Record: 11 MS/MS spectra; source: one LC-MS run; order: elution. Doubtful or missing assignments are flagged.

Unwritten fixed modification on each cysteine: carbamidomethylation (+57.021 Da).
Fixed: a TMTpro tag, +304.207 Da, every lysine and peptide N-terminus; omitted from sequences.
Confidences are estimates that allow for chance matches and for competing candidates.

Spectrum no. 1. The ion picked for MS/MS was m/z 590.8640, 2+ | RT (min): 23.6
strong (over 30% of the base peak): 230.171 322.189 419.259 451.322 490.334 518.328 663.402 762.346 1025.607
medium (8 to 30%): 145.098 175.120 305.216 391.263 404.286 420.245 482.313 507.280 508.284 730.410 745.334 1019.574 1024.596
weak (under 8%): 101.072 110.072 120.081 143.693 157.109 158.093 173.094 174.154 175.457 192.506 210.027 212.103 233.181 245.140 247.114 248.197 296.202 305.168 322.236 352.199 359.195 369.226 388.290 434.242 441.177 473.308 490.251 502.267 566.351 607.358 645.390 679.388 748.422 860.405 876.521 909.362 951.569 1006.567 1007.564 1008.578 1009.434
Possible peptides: unidentified

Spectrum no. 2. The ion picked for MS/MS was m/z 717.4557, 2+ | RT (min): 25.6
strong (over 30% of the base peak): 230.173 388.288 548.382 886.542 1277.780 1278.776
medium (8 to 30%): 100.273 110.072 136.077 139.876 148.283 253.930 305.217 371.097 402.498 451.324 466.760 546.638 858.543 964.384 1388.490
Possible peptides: no reliable match

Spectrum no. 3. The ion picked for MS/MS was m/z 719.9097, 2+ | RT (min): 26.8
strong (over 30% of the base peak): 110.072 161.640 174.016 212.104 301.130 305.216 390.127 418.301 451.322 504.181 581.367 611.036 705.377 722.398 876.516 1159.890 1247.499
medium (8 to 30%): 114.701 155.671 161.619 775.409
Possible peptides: none found

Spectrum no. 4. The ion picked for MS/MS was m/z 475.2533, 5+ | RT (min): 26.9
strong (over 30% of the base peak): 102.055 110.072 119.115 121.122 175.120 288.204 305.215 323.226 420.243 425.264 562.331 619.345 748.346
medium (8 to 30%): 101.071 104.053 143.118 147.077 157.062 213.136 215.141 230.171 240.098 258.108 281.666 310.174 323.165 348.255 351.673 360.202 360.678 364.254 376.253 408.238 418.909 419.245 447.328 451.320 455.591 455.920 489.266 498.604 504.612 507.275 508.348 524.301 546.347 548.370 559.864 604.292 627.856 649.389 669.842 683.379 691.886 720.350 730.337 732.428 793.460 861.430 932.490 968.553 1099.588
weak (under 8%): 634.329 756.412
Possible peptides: unidentified

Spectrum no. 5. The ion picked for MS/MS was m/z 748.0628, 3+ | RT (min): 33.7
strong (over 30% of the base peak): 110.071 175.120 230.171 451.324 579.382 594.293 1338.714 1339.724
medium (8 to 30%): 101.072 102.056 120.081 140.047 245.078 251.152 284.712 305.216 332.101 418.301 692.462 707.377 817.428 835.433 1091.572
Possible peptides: no reliable match

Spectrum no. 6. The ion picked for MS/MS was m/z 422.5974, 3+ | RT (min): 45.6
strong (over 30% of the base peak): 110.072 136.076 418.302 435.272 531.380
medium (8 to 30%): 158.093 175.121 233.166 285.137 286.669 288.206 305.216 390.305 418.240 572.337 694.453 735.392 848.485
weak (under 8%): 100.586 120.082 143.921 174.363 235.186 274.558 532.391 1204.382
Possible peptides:
  LLYHFLR, probability 90%
Chemical formula: C56[13C]7H97N13[15N]2O12
Intensity explained: 89%
Residues the ladder does not order: none
Fragment ions: 110.072 is imm(H); 136.076 is imm(Y); 418.302 is b1; 435.272 is y3; 531.380 is b2; 175.121 is y1; 572.337 is y4; 735.392 is y5; 305.216 is whole tag; 694.453 is b3; 390.305 is a1; 848.485 is y6; 286.669 is y4++; 285.137 is internal HF; 288.206 is y2; 418.240 is y3-NH3; 158.093 is y1-NH3; 120.082 is imm(F)

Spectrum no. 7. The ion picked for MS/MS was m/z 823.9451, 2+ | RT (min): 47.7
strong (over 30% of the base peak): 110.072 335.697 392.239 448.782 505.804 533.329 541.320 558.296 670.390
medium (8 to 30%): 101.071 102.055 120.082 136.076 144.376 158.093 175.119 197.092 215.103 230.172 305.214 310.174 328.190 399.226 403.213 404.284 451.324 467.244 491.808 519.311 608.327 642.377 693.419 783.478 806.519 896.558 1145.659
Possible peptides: no reliable match

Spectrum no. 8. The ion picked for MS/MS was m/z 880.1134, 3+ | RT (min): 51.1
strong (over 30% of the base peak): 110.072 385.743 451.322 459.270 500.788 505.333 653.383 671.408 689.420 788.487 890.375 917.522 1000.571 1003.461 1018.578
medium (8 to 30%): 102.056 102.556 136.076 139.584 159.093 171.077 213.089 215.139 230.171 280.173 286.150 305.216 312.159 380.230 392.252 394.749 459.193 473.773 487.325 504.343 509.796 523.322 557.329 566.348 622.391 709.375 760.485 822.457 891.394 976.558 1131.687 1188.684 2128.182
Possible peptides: not identified

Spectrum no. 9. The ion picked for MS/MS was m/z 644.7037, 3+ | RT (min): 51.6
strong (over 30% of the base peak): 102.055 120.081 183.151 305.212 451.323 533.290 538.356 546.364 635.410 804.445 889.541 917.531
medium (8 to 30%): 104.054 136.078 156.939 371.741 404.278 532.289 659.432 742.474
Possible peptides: no reliable match

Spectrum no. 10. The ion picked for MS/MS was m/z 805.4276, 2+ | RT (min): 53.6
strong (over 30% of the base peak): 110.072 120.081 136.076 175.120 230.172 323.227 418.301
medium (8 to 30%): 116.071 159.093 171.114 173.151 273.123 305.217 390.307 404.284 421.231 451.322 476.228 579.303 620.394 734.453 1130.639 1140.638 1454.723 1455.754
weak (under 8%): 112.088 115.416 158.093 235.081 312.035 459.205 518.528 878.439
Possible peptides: unidentified

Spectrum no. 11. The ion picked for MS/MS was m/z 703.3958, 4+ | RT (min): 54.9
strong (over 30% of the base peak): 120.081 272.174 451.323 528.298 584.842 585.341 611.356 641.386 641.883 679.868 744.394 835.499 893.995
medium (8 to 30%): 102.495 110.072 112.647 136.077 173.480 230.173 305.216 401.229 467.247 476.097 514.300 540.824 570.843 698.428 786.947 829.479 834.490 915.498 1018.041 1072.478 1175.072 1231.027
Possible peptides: not identified

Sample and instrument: Organism: Mus musculus. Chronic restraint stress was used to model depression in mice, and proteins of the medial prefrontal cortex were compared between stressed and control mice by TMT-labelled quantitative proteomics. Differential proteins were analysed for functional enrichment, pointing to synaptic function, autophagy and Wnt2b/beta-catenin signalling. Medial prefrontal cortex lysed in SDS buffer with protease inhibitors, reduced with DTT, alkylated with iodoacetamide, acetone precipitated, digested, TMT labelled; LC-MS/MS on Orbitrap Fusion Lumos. Sample details: material: medial prefrontal cortex. Proteins were digested with trypsin. Instrument: Orbitrap Fusion Lumos.